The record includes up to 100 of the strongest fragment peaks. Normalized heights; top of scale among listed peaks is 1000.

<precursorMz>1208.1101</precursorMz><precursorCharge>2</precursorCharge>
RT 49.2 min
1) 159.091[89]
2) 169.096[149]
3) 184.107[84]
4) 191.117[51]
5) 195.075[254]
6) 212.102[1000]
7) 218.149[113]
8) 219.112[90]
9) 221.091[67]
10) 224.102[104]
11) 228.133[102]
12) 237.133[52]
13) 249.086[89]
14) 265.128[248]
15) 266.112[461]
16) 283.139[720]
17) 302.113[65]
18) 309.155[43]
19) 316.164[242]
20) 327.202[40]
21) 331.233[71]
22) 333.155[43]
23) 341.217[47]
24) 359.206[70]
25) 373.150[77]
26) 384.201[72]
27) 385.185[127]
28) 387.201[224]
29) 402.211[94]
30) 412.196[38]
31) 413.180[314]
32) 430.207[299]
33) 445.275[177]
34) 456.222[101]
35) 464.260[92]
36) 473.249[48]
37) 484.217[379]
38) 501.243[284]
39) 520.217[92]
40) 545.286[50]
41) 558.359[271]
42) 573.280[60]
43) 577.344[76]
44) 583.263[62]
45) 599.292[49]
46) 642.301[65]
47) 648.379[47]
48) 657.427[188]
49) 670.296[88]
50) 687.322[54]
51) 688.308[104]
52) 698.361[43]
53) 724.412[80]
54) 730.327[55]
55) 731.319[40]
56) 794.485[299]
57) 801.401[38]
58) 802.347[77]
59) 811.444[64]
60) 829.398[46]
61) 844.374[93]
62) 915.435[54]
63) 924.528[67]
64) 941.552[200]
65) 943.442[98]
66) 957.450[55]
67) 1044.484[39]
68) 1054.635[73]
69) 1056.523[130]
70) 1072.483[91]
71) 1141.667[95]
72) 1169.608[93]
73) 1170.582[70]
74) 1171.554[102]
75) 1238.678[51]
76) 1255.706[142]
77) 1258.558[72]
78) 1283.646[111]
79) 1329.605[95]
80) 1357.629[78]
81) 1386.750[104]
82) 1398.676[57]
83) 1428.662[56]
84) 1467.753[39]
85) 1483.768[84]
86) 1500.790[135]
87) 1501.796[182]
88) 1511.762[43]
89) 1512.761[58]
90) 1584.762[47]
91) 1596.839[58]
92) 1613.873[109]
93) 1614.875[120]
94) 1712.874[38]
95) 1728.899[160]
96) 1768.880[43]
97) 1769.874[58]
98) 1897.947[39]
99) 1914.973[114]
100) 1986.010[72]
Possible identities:
- NPAFAWDLNMNSLFHVLNLAK (near certain)
Molecular formula: C112H167N29O29S; Monoisotopic mass: 2414.2205 Da; Error: -6.2 ppm; Explained intensity: 76%; Bond coverage: 18 of 20; Taxon: Flavobacterium johnsoniae
Assigned peaks: 159.091 (Imm-W), 169.096 (int PA), 184.107 (a2), 191.117 (int AF-CO), 195.075 (b2-NH3), 212.102 (b2), 218.149 (y2), 219.112 (int AF), 228.133 (int LN), 237.133 (int HV), 265.128 (b3-H2O), 266.112 (b3-NH3), 283.139 (b3), 302.113 (int WD), 316.164 (int PAF), 327.202 (int VLN), 331.233 (y3), 341.217 (int LNL), 373.150 (int AWD), 384.201 (int FHV), 387.201 (int PAFA), 402.211 (a4), 412.196 (b4-H2O), 413.180 (b4-NH3), 430.207 (b4), 445.275 (y4), 464.260 (int HVLN), 473.249 (a5), 484.217 (b5-NH3), 501.243 (b5), 520.217 (int FAWD), 558.359 (y5), 573.280 (int PAFAW), 657.427 (y6), 670.296 (b6-NH3), 687.322 (b6), 688.308 (int PAFAWD), 794.485 (y7), 802.347 (b7), 915.435 (b8), 924.528 (y8-NH3), 941.552 (y8), 1054.635 (y9), 1141.667 (y10), 1238.678 (y11-NH3), 1255.706 (y11), 1386.750 (y12), 1483.768 (y13-NH3), 1500.790 (y13), 1501.796 (y13 isotope), 1596.839 (y14-NH3), 1613.873 (y14), 1614.875 (y14 isotope), 1728.899 (y15), 1897.947 (y16-NH3), 1914.973 (y16), 1986.010 (y17)

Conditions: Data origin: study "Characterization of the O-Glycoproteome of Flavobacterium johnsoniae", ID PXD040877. The sample analysed here came from Flavobacterium johnsoniae UW101. Recorded for this sample: strain: UW101; material: soluble fraction; extract: SDS-PAGE gel bands, trypsin digest. The proteins were cleaved with trypsin. The spectra were recorded on Orbitrap Fusion Lumos.